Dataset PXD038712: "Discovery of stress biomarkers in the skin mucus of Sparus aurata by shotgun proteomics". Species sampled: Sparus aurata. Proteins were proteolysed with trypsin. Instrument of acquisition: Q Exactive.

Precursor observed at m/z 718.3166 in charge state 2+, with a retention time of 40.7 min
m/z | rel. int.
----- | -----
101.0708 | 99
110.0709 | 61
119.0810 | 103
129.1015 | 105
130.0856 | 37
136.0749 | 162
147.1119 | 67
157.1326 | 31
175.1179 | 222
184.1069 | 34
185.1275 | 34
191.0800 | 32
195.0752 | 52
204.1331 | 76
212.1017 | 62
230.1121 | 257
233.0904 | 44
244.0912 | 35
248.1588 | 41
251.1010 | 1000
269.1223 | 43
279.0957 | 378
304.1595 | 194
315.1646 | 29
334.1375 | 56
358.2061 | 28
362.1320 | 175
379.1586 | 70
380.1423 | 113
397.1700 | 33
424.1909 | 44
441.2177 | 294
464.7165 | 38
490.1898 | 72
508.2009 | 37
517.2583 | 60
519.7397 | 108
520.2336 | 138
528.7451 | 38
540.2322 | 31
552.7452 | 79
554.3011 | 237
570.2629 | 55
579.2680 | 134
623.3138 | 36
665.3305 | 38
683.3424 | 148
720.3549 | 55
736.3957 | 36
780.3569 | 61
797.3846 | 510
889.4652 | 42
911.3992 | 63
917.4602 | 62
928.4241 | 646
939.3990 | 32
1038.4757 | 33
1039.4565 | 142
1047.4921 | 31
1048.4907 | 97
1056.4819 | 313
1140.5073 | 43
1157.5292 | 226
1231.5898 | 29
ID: DYTQMNELHER (99%)
Mods: none; Formula: C59H90N18O22S; Calculated monoisotopic mass: 1434.6198 Da; Matched intensity: 80%; Observed mass: 1434.619 Da; Order not shown by the fragments: D1-Y2
Peak identities:
| m/z | ion |
|---|---|
| 251.1010 | a2 |
| 928.4241 | y7 |
| 797.3846 | y6 |
| 279.0957 | b2 |
| 1056.4819 | y8 |
| 441.2177 | y3 |
| 230.1121 | int. TQ |
| 554.3011 | y4 |
| 1157.5292 | y9 |
| 175.1179 | y1 |
| 304.1595 | y2 |
| 362.1320 | b3-H2O |
| 136.0749 | imm Y |
| 683.3424 | y5 |
| 1039.4565 | y8-NH3 |
| 520.2336 | y8-NH3++ |
| 579.2680 | y9++ |
| 380.1423 | b3 |
| 519.7397 | y8-H2O++ |
| 101.0708 | imm Q |
| 490.1898 | b4-H2O |
| 911.3992 | y7-NH3 |
| 212.1017 | int. TQ-H2O |
| 110.0709 | imm H |
| 780.3569 | y6-NH3 |
| 570.2629 | y9-H2O++ |
| 424.1909 | y3-NH3 |
| 1140.5073 | y9-NH3 |
| 464.7165 | y7++ |
| 528.7451 | y8++ |
| 665.3305 | y5-H2O |
| 508.2009 | b4 |
| 244.0912 | int. NE |
| 1038.4757 | y8-H2O |